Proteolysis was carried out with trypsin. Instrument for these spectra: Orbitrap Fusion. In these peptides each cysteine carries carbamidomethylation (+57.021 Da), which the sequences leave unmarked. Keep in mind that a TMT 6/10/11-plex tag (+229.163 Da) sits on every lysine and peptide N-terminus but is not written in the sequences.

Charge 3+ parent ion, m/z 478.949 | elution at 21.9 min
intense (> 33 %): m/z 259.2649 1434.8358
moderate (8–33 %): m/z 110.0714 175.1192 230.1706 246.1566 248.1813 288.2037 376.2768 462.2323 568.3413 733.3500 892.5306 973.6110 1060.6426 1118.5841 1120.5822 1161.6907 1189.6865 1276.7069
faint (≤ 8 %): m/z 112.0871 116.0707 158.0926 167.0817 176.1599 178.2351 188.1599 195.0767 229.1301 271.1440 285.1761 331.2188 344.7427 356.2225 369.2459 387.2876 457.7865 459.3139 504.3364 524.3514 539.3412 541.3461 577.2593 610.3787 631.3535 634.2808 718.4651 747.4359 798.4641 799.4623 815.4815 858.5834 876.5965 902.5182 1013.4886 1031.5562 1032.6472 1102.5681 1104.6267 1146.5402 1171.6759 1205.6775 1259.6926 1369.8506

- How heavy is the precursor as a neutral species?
  It comes to 1433.825 Da, via (m/z − 1.00728) × 3.

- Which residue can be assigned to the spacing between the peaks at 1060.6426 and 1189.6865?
  They sit 129.0439 apart, and that matches glutamate (E) (residue mass 129.0426).

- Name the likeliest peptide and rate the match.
  - TKLGN(deam)SEAR [0.99]

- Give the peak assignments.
  y1: 175.1192
y2: 246.1566
y4: 462.2323
y5: 577.2593
y6: 634.2808
y8: 1104.6267
b1: 331.2188
b2++: 344.7427
b4: 858.5834
b5: 973.6110
b6: 1060.6426
b7: 1189.6865
y1-NH3: 158.0926
y2-NH3: 229.1301
b7-H2O: 1171.6759
a6: 1032.6472
a7: 1161.6907
prec: 1434.8358
imm. R-NH3: 112.0871
cleaved tag: 230.1706

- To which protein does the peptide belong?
  DNA gyrase subunit B (gyrB, P05652), residues 342 to 350.

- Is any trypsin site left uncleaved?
  1, on the C-terminal side of K2.

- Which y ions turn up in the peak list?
  y1, y2, y4, y5, y6 and y8.

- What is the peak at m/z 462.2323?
  It is y4 at m/z 462.2323: the last 4 residues (SEAR), charge 1+.